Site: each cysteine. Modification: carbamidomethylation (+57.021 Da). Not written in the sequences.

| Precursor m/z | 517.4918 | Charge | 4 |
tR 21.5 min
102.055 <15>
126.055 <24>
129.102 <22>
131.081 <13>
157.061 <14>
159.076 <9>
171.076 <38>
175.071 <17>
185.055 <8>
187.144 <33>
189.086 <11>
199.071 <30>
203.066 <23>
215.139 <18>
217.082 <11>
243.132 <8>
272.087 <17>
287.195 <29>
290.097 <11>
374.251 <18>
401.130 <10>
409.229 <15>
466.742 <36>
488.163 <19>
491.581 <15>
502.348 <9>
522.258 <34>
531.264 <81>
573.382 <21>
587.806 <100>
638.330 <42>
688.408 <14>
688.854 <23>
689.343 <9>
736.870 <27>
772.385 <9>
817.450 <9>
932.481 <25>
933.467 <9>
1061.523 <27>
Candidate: ESSDSANTTIEDEDAKARK, probability 99%
Modifications: none | Mass error: -0.9 ppm | Precursor neutral mass: 2065.938 Da
Peak annotations:
102.055 <15> "a1"
126.055 <24> "?"
129.102 <22> "y1-H2O"
131.081 <13> "internal SA-CO"
157.061 <14> "internal SS-H2O"
159.076 <9> "internal SA"
171.076 <38> "?"
175.071 <17> "internal SS"
185.055 <8> "internal SD-H2O"
187.144 <33> "internal TI-CO"
189.086 <11> "a2"
199.071 <30> "b2-H2O"
203.066 <23> "internal SD"
215.139 <18> "internal TI"
217.082 <11> "b2"
243.132 <8> "internal IE"
272.087 <17> "internal SSD-H2O"
287.195 <29> "y5++"
290.097 <11> "internal SSD"
374.251 <18> "y3"
401.130 <10> "b4-H2O"
409.229 <15> "y7++"
466.742 <36> "y8++"
488.163 <19> "b5-H2O"
491.581 <15> "?"
502.348 <9> "y4"
522.258 <34> "y9-H2O++"
531.264 <81> "y9++"
573.382 <21> "y5"
587.806 <100> "y10++"
638.330 <42> "y11++"
688.408 <14> "y6"
688.854 <23> "y12++"
689.343 <9> "?"
736.870 <27> "y13-H2O++"
772.385 <9> "y14-H2O++"
817.450 <9> "y7"
932.481 <25> "y8"
933.467 <9> "?"
1061.523 <27> "y9"

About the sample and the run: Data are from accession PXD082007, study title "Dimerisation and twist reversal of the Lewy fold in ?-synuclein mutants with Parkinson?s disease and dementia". This sample is of Homo sapiens origin. Conditions of this sample: material: brain; extract: sarkosyl-insoluble fraction; clinical group: Parkinson's disease; method: label-free LC-MS/MS, Q Exactive Plus. The sample was digested using trypsin. Fragmentation was done with HCD.